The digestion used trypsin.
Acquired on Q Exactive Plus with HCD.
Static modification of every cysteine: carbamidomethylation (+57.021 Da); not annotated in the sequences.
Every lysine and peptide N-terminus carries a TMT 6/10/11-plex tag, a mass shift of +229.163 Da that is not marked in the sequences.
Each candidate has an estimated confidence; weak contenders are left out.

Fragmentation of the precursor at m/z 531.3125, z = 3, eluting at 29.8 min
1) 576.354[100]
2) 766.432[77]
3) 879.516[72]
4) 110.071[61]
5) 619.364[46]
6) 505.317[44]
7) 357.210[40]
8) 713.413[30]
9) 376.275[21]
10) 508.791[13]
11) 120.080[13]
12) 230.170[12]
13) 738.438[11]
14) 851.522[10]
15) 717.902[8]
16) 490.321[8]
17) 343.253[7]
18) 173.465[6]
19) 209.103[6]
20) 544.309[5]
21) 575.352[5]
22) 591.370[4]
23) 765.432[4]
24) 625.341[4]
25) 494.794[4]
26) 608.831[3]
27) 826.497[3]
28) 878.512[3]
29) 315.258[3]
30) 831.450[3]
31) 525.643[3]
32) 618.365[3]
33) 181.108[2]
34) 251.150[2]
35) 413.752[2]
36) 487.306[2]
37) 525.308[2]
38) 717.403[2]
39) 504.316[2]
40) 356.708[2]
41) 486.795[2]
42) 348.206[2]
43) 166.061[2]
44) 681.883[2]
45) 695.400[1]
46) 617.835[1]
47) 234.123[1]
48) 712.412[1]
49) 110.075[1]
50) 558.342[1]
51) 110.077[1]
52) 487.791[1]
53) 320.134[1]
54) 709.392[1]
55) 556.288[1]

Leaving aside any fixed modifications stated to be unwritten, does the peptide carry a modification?
No, there is none to report.

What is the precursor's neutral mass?
Evaluating 3 × (m/z − 1.00728) gives 1590.916 Da.

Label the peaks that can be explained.
376.28 (y1 +K), 505.32 (y2 +E), 576.35 (y3 +A), 713.41 (y4 +H), 357.21 (y4(2+)), 826.50 (y5 +L), 413.75 (y5(2+)), 625.34 (y8(2+) +FEF), 343.25 (b1 +I), 490.32 (b2 +F), 619.36 (b3 +E), 766.43 (b4 +F), 879.52 (b5 +L), 508.79 (b6(2+) +H), 544.31 (b7(2+) +A), 608.83 (b8(2+) +E), 487.31 (y2-H2O), 558.34 (y3-H2O), 695.40 (y4-H2O), 348.21 (y4-H2O(2+)), 315.26 (a1), 591.37 (a3), 738.44 (a4), 851.52 (a5), 525.31 (precursor-H2O(3+)), 181.11 (internal HA-CO), 209.10 (internal HA), 251.15 (internal LH), 110.07 (imm H), 120.08 (imm F), 230.17 (whole tag), 525.64 (precursor-H2O(3+) iso1)

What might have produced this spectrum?
1. IFEFLHAEK - 99%

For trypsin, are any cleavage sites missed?
No missed sites.

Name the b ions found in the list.
b1, b2, b3, b4, b5, b6, b7 and b8.

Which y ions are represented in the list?
y1, y2, y3, y4, y5 and y8.